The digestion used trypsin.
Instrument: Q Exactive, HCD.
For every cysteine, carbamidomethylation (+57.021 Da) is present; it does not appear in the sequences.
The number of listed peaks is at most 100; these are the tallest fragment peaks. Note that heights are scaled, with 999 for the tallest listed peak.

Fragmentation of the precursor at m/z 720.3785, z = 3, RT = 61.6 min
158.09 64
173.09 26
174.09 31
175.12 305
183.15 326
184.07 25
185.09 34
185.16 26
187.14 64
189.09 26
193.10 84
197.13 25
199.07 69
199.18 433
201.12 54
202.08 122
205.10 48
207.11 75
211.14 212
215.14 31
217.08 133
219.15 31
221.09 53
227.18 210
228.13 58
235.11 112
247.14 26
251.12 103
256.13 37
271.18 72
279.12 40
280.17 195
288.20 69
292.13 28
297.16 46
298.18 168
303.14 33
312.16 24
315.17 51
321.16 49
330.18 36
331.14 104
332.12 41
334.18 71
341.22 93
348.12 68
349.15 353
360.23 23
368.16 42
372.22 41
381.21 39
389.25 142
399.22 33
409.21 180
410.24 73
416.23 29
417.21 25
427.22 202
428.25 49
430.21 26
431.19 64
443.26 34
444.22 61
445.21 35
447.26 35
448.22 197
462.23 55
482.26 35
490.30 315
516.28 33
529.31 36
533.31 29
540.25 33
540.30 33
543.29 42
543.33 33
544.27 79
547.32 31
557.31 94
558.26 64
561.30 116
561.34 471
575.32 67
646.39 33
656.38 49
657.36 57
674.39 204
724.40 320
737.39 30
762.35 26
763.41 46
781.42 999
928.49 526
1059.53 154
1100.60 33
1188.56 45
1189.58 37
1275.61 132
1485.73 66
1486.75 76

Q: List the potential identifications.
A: IINSFVPLSEMFGYATTLR
Reliability: firm, 99%

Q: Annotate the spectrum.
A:
158.09,y1-NH3
173.09,internal-AT
174.09,internal-NS-CO
175.12,y1
183.15,internal-PL-CO
184.07,internal-NS-H2O
187.14,internal-TL-CO
189.09,internal-SE-CO
193.10,internal-GY-CO
197.13,internal-VP
199.07,internal-SE-H2O
199.18,a2
201.12,internal-LS
202.08,internal-NS
205.10,internal-FG
207.11,internal-SF-CO
211.14,internal-PL
215.14,internal-TL
217.08,internal-SE
219.15,internal-FV-CO
221.09,internal-GY
227.18,b2
228.13,internal-IN
235.11,internal-SF
247.14,internal-FV
251.12,internal-MF-CO
271.18,y2-NH3
279.12,internal-MF
280.17,internal-PLS-H2O
288.20,y2
292.13,internal-GYA
297.16,internal-INS-H2O
298.18,internal-PLS
315.17,internal-INS
331.14,internal-NSF-H2O
334.18,internal-SFV
341.22,b3
348.12,internal-SEM
349.15,internal-NSF
368.16,internal-FGY
372.22,y3-NH3
389.25,y3
410.24,b4-H2O
427.22,internal-PLSE
428.25,b4
448.22,internal-NSFV
462.23,internal-INSF
490.30,y4
543.33,y5-H2O
547.32,a5
557.31,b5-H2O
558.26,internal-PLSEM
561.34,y5
575.32,b5
646.39,a6
656.38,b6-H2O
657.36,b6-NH3
674.39,b6
724.40,y6
763.41,y7-H2O
781.42,y7
928.49,y8
1059.53,y9
1100.60,b10
1188.56,y10
1275.61,y11
1485.73,y13
1486.75,y13+i

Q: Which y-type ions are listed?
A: y1, y2, y3, y4, y5, y6, y7, y8, y9, y10, y11 and y13.

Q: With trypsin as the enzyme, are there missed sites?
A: Missed cleavages: none.

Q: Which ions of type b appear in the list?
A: b2, b3, b4, b5, b6 and b10.

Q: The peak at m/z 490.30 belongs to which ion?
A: The signal at m/z 490.30 is annotated y4: the last 4 residues (TTLR), charge 1+.